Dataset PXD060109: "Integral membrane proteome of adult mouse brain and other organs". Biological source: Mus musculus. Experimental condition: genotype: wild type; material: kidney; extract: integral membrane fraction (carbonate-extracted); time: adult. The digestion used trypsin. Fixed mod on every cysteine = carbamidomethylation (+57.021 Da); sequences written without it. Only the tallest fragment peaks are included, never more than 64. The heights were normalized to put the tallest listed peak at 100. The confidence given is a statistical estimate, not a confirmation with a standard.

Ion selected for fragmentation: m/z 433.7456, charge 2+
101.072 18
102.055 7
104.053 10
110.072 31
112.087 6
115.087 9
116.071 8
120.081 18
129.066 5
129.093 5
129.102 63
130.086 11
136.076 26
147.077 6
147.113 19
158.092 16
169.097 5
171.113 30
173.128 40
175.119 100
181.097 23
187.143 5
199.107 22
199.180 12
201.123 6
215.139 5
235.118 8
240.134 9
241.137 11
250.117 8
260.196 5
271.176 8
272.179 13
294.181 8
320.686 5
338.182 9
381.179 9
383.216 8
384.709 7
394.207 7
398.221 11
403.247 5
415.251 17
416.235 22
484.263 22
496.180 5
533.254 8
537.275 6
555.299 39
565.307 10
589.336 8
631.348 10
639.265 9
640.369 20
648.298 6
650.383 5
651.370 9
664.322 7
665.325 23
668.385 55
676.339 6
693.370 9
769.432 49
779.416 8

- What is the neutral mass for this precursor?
  In daltons, 865.477, from (m/z − 1.00728) × 2.

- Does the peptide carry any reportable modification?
  No.

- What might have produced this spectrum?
  PTLATAHR
Confidence: confident
Runners-up: n/a

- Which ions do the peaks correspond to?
  175.12 [y(1)]; 668.39 [y(6)]; 769.43 [y(7)]; 555.30 [y(5)]; 110.07 [immonium H]; 171.11 [a(2)]; 181.10 [b(2)-H2O]; 199.11 [b(2)]; 484.26 [y(4)]; 158.09 [y(1)-NH3]; 383.22 [y(3)]; 294.18 [b(3)-H2O]; 112.09 [immonium R-NH3]; 187.14 [internal TL-CO]; 215.14 [internal TL]

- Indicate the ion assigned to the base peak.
  The m/z 175.119 peak is y(1), meaning the last residue (R), charge 1+.

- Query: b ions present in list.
  b2.

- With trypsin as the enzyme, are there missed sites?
  The peptide contains none.

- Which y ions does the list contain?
  y1, y3, y4, y5, y6 and y7.